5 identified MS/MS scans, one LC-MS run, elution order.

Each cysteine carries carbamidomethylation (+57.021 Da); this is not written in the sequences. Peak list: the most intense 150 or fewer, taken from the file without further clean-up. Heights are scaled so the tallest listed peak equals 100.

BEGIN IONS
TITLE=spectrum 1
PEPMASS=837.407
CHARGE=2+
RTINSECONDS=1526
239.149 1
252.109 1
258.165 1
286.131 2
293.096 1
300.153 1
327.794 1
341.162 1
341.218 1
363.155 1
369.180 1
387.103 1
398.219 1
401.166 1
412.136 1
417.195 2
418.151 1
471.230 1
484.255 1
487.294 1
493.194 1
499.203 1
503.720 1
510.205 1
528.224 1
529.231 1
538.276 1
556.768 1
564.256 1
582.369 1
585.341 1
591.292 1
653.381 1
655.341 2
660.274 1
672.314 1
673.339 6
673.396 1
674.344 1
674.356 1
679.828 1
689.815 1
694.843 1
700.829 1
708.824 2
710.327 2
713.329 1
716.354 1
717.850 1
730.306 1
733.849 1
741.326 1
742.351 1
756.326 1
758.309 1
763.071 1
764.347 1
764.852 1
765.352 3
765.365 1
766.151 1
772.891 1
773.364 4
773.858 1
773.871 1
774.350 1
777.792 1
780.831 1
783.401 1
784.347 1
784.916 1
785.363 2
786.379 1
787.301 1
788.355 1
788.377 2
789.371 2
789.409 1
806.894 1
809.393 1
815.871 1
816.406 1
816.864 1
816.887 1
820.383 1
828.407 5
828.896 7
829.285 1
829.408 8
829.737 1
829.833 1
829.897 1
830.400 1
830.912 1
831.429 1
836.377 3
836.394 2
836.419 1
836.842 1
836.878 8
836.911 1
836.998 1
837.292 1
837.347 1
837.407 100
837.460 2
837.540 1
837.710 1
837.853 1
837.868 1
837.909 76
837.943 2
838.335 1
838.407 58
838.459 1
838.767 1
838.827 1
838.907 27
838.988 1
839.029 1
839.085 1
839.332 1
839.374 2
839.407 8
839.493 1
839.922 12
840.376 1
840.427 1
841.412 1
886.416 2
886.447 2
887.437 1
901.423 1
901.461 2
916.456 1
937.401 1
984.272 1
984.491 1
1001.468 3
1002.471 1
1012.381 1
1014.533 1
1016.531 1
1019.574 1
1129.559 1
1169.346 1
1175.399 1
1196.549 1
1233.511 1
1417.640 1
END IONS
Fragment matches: 239.15: b2-H2O; 398.22: y3; 417.20: b3; 528.22: b4-NH3; 556.77: y9-NH3^2; 660.27: b5; 673.34: y5; 674.34: y5 isotope; 700.83: y11-NH3^2; 756.33: b6-NH3; 764.35: b12^2; 764.85: y12-NH3^2; 773.36: b6; 788.38: y6; 828.41: precursor-H2O^2; 828.90: precursor-NH3^2; 837.41: precursor^2; 886.45: b7; 901.46: y7; 1001.47: b8; 1002.47: b8 isotope; 1014.53: y8; 1129.56: y9; 1417.64: y11
Suggested sequence: KQCQDIIDQFHNK (secure, 99%)

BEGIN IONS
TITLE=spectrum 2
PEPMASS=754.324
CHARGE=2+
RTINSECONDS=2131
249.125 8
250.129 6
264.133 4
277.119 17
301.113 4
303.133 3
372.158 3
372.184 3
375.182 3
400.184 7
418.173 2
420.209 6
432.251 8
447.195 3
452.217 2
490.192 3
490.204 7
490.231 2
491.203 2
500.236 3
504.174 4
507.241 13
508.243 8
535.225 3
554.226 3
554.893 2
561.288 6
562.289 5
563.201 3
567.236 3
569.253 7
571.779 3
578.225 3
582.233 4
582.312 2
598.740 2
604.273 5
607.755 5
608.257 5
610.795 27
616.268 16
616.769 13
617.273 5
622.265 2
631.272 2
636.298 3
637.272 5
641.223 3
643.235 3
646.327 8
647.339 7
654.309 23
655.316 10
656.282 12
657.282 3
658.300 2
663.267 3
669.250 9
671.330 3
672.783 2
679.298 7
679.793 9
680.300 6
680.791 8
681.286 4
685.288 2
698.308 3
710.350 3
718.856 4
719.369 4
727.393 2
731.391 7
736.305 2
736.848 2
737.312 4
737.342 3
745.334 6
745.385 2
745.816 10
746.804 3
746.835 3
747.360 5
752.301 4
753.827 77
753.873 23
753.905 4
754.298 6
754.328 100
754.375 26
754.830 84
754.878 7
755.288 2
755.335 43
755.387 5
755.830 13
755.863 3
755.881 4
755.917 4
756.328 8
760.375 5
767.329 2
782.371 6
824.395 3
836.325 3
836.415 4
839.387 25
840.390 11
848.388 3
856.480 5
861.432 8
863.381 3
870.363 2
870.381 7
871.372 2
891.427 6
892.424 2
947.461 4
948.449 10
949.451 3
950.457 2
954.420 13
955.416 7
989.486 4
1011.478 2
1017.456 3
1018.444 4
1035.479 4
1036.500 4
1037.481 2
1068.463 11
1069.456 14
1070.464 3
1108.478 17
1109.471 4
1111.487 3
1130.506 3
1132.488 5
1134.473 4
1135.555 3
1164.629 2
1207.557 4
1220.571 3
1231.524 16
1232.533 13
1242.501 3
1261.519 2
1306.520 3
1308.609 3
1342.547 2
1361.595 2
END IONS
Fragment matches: 249.13: a2; 277.12: b2; 301.11: int(DGQ); 420.21: y4; 507.24: y5; 508.24: y5 isotope; 554.23: b4; 607.76: y11-NH3^2; 608.26: y11-NH3^2 isotope; 616.27: y11^2; 616.77: y11^2 isotope; 617.27: y11^2 2nd isotope; 636.30: y6-H2O; 654.31: y6; 655.32: y6 isotope; 669.25: b5; 745.82: precursor-NH3^2; 782.37: y7; 836.33: b7-H2O; 839.39: y8; 840.39: y8 isotope; 954.42: y9; 955.42: y9 isotope; 1068.46: y10; 1231.52: y11; 1232.53: y11 isotope; 1342.55: y12-H2O
Suggested sequence: FEYNDGQFSESGK (secure, 99%)

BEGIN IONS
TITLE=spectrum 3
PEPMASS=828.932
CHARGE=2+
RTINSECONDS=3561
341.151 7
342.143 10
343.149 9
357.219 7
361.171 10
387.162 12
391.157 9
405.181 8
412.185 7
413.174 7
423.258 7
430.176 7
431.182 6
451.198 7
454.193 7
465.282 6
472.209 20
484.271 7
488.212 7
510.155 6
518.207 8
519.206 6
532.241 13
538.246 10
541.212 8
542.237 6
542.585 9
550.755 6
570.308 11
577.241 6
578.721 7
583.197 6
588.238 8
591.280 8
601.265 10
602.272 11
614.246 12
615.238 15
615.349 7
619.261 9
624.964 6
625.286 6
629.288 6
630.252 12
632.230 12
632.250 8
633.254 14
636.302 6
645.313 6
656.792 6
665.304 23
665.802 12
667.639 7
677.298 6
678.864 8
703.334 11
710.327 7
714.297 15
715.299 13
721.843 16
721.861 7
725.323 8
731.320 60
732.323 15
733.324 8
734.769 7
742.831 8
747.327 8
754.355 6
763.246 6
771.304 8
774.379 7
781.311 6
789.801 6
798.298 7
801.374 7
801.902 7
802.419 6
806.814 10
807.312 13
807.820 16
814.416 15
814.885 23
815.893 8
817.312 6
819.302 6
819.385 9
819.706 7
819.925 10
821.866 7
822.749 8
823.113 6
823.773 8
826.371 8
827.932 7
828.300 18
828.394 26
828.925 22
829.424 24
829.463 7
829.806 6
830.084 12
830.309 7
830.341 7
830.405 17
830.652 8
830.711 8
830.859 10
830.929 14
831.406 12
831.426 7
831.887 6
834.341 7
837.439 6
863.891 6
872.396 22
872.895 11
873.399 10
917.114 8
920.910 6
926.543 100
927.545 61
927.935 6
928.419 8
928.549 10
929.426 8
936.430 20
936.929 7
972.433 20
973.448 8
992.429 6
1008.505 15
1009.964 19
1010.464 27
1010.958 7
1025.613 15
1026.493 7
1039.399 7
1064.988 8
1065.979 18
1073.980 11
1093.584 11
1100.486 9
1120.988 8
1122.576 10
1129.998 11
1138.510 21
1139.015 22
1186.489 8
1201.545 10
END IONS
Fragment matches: 413.17: b4-H2O; 518.21: b5; 614.25: b6-H2O; 615.35: y5; 632.25: b6; 714.30: b7-NH3; 715.30: b7-NH3 isotope; 731.32: b7; 732.32: b7 isotope; 733.32: b7 2nd isotope; 819.93: precursor-H2O^2; 828.93: precursor^2; 829.42: precursor^2 isotope; 926.54: y8; 927.55: y8 isotope; 928.55: y8 2nd isotope; 929.43: b9; 1025.61: y9
Suggested sequence: SDVESNVPTLNLNVR (probable, 90%)

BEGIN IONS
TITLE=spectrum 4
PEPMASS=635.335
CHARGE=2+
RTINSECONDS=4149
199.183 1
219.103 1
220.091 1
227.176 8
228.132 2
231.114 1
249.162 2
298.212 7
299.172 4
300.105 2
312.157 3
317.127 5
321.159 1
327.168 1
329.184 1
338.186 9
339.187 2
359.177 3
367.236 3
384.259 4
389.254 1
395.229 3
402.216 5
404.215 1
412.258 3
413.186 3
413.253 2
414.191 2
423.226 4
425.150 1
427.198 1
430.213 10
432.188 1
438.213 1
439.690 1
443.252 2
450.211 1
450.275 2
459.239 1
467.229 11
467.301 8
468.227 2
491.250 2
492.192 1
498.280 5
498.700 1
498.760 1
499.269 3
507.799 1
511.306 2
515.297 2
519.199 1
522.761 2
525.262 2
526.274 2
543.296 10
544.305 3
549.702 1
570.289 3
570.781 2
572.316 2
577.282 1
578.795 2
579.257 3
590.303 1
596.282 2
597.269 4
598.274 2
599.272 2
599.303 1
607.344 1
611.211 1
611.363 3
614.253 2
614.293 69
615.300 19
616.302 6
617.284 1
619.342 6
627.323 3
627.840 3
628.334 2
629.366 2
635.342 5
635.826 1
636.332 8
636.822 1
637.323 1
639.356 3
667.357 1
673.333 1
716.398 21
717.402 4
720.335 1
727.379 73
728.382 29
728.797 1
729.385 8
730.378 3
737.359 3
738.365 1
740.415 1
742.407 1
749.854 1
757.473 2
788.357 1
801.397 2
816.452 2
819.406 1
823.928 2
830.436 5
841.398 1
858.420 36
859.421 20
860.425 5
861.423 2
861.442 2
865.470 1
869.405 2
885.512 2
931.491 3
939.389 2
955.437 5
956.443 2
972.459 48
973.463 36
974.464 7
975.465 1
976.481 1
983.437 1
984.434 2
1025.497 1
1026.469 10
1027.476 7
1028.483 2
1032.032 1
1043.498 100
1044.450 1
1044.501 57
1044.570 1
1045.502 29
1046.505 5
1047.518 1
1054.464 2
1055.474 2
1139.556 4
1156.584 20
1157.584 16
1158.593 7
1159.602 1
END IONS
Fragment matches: 199.18: a2; 227.18: b2; 298.21: b3; 299.17: int(LAN); 317.13: int(ANM); 321.16: y2-NH3; 338.19: y2; 339.19: y2 isotope; 359.18: int(NMI); 384.26: a4; 395.23: b4-NH3; 412.26: b4; 430.21: int(LANM); 467.23: y3; 526.27: b5-NH3; 543.30: b5; 544.31: b5 isotope; 570.29: y9-NH3^2; 578.80: y9^2; 596.28: y4-H2O; 597.27: y4-NH3; 598.27: y4-NH3 isotope; 614.29: y4; 615.30: y4 isotope; 616.30: y4 2nd isotope; 635.34: precursor^2; 639.36: b6-NH3; 727.38: y5; 728.38: y5 isotope; 729.39: y5 2nd isotope; 841.40: y6-NH3; 858.42: y6; 859.42: y6 isotope; 860.43: y6 2nd isotope; 861.42: y6 3rd isotope; 955.44: y7-NH3; 956.44: y7-NH3 isotope; 972.46: y7; 973.46: y7 isotope; 974.46: y7 2nd isotope; 975.47: y7 3rd isotope; 1025.50: y8-H2O; 1026.47: y8-NH3; 1027.48: y8-NH3 isotope; 1028.48: y8-NH3 2nd isotope; 1043.50: y8; 1044.50: y8 isotope; 1045.50: y8 2nd isotope; 1046.51: y8 3rd isotope; 1139.56: y9-NH3; 1156.58: y9; 1157.58: y9 isotope; 1158.59: y9 2nd isotope; 1159.60: y9 3rd isotope
Suggested sequence: ILANMIFEYR (secure, 99%)

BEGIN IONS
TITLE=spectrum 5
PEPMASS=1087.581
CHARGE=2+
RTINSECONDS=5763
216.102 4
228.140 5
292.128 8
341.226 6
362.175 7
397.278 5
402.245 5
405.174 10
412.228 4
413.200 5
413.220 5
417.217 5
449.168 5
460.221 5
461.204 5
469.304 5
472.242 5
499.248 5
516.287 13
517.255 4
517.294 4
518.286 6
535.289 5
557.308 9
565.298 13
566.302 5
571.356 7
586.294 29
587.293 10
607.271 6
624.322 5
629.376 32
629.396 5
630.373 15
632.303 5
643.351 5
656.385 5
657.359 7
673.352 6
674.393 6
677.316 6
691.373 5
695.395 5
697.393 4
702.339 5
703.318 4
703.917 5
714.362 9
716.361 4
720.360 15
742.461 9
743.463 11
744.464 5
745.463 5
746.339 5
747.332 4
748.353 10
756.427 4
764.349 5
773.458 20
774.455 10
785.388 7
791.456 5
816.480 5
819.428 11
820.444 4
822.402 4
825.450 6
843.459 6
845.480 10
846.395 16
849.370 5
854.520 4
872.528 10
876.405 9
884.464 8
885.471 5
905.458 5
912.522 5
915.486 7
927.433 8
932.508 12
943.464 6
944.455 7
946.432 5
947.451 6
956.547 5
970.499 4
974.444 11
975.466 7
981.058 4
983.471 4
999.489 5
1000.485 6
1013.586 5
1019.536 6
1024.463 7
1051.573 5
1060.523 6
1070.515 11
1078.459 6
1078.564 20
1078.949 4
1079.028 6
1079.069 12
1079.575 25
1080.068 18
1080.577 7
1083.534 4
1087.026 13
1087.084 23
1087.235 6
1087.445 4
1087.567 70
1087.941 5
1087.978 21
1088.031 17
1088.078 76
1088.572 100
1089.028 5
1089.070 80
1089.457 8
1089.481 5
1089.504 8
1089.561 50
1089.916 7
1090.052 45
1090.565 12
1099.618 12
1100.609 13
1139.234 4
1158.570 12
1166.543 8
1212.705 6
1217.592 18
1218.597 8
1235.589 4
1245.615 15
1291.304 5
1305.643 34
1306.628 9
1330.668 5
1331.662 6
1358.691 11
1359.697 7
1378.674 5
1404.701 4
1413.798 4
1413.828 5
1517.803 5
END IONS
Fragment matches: 216.10: b2; 402.25: y3; 412.23: b4-H2O; 413.20: b4-NH3; 499.25: b5-H2O; 516.29: y4; 517.26: b5; 517.29: y4 isotope; 629.38: y5; 742.46: y6; 820.44: y14-H2O^2; 849.37: b8; 944.46: b9-H2O; 1078.56: precursor-H2O^2; 1079.07: precursor-H2O^2 isotope; 1079.58: precursor-H2O^2 2nd isotope; 1080.07: precursor-H2O^2 3rd isotope; 1099.62: y9; 1212.71: y10
Suggested sequence: QSITSNMSLIDELLLNNIR (probable, 90%)
Probably co-isolated: ILIGMVDTIFADVAQPDQAR (2+, m/z 1087.07): 586.29: y5; 884.46: y8; 956.55: b9; 999.49: y9; 1217.59: y11

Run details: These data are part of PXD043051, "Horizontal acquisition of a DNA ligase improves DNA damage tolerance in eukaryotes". The biological source of the sample is Adineta vaga. The sample: material: whole animal soluble protein extract. Digestion was done with trypsin. Tandem mass spectra were obtained on timsTOF Pro.